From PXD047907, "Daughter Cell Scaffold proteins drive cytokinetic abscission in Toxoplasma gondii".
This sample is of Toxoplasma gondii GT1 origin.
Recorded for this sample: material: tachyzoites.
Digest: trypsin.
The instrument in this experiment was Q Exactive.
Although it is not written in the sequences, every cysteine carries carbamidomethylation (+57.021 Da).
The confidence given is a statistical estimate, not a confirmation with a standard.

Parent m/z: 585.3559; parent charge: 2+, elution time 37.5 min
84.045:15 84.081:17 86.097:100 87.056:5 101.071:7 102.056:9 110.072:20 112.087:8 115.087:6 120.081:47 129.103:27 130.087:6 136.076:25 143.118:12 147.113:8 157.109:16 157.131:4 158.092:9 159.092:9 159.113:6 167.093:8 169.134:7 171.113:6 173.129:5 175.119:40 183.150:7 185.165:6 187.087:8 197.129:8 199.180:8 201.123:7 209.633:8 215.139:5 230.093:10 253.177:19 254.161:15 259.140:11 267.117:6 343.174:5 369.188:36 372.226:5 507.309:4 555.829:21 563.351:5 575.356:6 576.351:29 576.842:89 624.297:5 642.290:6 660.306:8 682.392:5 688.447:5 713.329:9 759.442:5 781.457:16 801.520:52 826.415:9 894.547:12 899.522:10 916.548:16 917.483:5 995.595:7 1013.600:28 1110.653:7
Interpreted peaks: 175.119 (y1 +R), 575.356 (y5), 801.520 (y7 +LL), 916.548 (y8 +D), 1013.600 (y9 +P), 507.309 (y9²⁺), 254.161 (b2 +RP), 369.188 (b3 +D), 682.392 (b6 +LLS), 781.457 (b7 +V), 894.547 (b8 +L), 995.595 (b9 +T), 157.109 (y1-H2O), 158.092 (y1-NH3), 259.140 (y2-NH3), 372.226 (y3-NH3), 899.522 (y8-NH3), 576.351 (prec-H2O²⁺), 576.842 (prec-NH3²⁺), 173.129 (LS-CO internal), 197.129 (LT-H2O internal), 201.123 (LS internal), 215.139 (LT internal), 86.097 (imm L/I), 112.087 (imm R-NH3)
Shortlist:
* RPDLLSVLTR | near certain, 99%
Modified residues: none; Chemical formula: C51H92N16O15; Precursor error: +3.8 ppm; Organism: Toxoplasma gondii